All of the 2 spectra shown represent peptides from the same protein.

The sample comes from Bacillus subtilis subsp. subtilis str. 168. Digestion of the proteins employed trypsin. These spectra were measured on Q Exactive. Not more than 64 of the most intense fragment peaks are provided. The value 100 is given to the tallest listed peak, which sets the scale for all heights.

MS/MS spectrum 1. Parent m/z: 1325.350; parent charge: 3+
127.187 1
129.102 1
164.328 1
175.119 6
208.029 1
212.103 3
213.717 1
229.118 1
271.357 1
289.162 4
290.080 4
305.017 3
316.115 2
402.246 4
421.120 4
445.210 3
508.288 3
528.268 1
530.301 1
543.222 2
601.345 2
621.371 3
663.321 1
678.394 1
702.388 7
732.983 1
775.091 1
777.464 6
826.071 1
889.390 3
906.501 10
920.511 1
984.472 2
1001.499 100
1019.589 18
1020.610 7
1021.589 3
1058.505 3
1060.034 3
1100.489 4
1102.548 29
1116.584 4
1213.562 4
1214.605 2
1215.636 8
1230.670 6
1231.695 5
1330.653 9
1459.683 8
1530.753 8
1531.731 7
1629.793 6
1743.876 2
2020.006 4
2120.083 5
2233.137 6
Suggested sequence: VTGHLLGVEIPNPSM(ox)ISEEVIIVAEDLTPSDTAQLNR, very high
Peak labels:
y1	175.12
int PN	212.10
int VE	229.12
y2	289.16
int AED	316.12
y3	402.25
int PSM(ox)I	445.21
b5	508.29
y4	530.30
int PNPSM(ox)	543.22
y5	601.35
b6	621.37
b7	678.39
y6	702.39
b8	777.46
b9	906.50
y9-17	984.47
y9	1001.50
b10	1019.59
b20^2	1060.03
y10	1102.55
b21^2	1116.58
y11	1215.64
b12	1230.67
y12	1330.65
y13	1459.68
y14	1530.75
y15	1629.79
b19	2020.01

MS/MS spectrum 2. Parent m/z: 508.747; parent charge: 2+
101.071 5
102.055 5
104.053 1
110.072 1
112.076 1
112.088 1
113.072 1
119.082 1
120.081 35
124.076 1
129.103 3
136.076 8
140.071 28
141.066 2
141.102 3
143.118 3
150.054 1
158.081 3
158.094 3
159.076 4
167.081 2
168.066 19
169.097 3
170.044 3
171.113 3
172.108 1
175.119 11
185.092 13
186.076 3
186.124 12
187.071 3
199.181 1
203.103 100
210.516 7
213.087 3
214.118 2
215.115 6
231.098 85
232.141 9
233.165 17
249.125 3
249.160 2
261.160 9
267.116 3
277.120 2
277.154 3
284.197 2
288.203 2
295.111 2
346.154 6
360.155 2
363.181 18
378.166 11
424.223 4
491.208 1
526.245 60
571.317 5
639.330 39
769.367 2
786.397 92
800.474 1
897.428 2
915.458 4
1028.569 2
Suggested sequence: TEFLYMGR, very high
Peak labels:
Imm-E	102.06
Imm-M	104.05
Imm-R-17	112.09
Imm-F	120.08
Imm-Y	136.08
y1-17	158.09
y1	175.12
a2	203.10
b2-18	213.09
y2-17	215.12
b2	231.10
y2	232.14
int FL-28	233.17
int EF-28	249.13
int LY-28	249.16
int FL	261.16
int YM-28	267.12
int EF	277.12
int LY	277.15
int YM	295.11
y3-17	346.15
b3-18	360.16
y3	363.18
b3	378.17
int FLY	424.22
y4	526.25
y5	639.33
y6-17	769.37
y6	786.40
y7-18	897.43

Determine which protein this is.
Phosphoenolpyruvate-protein phosphotransferase (ptsI, P08838).

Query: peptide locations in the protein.
VTGHLLGVEIPNPSMISEEVIIVAEDLTPSDTAQLNR (137-173), TEFLYMGR (297-304).

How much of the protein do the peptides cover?
8% coverage, from 45 of 570 residues.